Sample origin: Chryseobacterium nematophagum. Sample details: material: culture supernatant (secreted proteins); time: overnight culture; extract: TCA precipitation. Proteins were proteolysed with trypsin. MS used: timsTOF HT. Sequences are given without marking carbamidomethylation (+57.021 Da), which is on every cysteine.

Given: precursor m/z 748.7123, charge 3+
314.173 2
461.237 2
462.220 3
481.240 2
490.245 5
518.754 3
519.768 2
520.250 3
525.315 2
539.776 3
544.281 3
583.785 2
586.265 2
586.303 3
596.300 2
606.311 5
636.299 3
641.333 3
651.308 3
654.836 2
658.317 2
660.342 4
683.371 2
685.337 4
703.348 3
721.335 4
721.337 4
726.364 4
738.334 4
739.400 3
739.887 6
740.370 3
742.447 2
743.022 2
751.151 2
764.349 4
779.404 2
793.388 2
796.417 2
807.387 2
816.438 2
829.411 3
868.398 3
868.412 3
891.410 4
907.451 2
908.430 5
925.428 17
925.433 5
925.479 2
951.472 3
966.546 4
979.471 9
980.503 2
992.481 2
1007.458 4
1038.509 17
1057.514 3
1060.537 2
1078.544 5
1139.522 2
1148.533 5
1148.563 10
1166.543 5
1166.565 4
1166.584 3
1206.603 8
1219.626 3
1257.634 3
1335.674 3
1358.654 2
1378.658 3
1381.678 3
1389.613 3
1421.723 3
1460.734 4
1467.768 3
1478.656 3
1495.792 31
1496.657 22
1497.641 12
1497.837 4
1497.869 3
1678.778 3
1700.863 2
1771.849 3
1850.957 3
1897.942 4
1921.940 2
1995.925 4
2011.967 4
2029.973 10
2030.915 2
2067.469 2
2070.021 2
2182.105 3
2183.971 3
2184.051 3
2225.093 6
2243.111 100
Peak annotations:
| m/z | ion |
|---|---|
| 606.311 | y5 |
| 721.337 | y6 |
| 868.398 | y7 |
| 925.428 | y8 |
| 1038.509 | y9 |
| 519.768 | y9 2+ |
| 1166.565 | y10 |
| 583.785 | y10 2+ |
| 829.411 | y15 2+ |
| 2029.973 | y18 |
| 807.387 | b7 |
| 908.430 | b8 |
| 979.471 | b9 |
| 490.245 | b9 2+ |
| 1078.544 | b10 |
| 539.776 | b10 2+ |
| 1206.603 | b11 |
| 660.342 | b12 2+ |
| 1148.563 | y10-H2O |
| 2011.967 | y18-H2O |
| 891.410 | b8-NH3 |
| 481.240 | b9-H2O 2+ |
| 1060.537 | b10-H2O |
| 868.412 | b16-H2O 2+ |
| 743.022 | prec-NH3 3+ |
Proposed sequence: TLEKDGYTAVQLGFDDKSEK - 99%
Modified residues: none; Calculated mass: 2243.0958 Da; Mass error: +8.6 ppm; Bonds covered: 11 of 19; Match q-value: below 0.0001; Protein match: Large ribosomal subunit protein uL3 (rplC, A0A3M7LG11); Protein positions: 39-58; Measured neutral mass: 2243.115 Da